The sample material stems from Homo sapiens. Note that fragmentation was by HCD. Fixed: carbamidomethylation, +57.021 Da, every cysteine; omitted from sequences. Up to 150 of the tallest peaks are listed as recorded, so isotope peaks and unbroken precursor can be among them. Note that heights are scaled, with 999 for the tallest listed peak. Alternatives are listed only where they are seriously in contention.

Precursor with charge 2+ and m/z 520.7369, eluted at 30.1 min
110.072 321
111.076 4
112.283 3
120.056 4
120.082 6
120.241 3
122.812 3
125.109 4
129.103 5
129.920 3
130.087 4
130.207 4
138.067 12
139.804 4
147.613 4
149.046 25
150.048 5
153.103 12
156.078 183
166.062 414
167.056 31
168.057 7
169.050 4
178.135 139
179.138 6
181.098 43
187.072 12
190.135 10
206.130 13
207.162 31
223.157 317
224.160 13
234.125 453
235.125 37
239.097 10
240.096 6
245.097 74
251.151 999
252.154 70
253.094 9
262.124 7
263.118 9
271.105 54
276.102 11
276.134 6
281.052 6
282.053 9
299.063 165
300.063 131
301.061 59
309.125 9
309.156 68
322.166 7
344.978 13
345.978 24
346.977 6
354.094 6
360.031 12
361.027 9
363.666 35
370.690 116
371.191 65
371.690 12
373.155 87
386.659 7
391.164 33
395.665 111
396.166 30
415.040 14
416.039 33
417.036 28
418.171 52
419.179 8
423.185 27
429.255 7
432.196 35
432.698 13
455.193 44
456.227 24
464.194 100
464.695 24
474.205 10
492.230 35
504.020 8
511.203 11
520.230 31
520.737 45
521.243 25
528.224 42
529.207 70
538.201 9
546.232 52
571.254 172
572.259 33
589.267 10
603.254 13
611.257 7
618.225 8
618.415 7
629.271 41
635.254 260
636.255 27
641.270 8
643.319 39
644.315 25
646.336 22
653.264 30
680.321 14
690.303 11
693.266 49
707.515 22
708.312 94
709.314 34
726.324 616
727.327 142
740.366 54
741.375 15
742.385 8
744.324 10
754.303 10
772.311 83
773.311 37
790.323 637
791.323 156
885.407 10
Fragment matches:
110.07	immonium H
111.08	immonium H 13C
120.08	immonium F
138.07	y1-H2O
156.08	y1
223.16	a2
224.16	a2 13C
245.10	internal PM(+15.99)
251.15	b2
252.15	b2 13C
253.09	y2-H2O
271.11	y2
276.10	internal M(+15.99)Q
276.13	internal QF
363.67	y6-CH4SO++
373.16	internal PM(+15.99)Q
386.66	y6-H2O++
391.16	internal QFD
395.67	y6++
396.17	y6++ 13C
418.17	y3
419.18	y3 13C
432.20	y7-CH4SO++
432.70	y7-CH4SO++ 13C
455.19	y7-H2O++
464.19	y7++
464.70	y7++ 13C
520.74	p++
521.24	p++ 13C
528.22	y4-H2O
529.21	y4-NH3
538.20	internal M(+15.99)QFD
546.23	y4
629.27	y5-CH4SO
635.25	internal PM(+15.99)QFD
636.26	internal PM(+15.99)QFD 13C
693.27	y5
726.32	y6-CH4SO
727.33	y6-CH4SO 13C
772.31	y6-H2O
773.31	y6-H2O 13C
790.32	y6
791.32	y6 13C
Best match: LHPM(+15.99)QFDH - 99%
Molecular formula: C46H65N13O13S | Mass error: +4.5 ppm | Protein: Mediator of RNA polymerase II transcription subunit 7 (MED7, O43513) | Position in protein: 67-74 | Residues whose order the peaks leave open: none